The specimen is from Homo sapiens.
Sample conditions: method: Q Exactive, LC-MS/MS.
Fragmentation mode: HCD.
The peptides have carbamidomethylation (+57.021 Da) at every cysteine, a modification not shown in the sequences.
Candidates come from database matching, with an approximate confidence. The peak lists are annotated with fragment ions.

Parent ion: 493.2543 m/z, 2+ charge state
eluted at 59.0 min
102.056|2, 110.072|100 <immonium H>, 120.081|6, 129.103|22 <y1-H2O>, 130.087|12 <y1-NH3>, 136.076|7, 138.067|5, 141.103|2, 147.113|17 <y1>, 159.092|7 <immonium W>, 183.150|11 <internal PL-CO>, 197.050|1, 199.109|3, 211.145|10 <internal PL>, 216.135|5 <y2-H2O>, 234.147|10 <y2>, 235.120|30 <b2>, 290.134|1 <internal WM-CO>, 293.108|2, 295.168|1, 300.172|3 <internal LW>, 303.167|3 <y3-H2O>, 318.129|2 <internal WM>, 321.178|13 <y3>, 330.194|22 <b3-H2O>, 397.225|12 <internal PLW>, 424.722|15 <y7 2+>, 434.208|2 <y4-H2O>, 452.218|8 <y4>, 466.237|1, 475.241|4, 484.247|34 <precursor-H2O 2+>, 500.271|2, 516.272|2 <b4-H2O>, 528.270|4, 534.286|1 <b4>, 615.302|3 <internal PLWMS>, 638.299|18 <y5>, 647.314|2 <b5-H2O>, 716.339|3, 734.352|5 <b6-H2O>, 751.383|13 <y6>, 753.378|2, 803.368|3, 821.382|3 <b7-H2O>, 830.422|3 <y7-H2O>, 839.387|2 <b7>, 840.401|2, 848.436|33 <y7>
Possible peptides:
* HPLWMSSK, confident, 99%
Modified residues: none; Mass error: +9.0 ppm; Share of listed intensity explained: 90%; Bond coverage: 7 of 7; Protein match: Glycine amidinotransferase, mitochondrial (GATM, P50440); Protein's organism: Homo sapiens; Neutral mass: 984.494 Da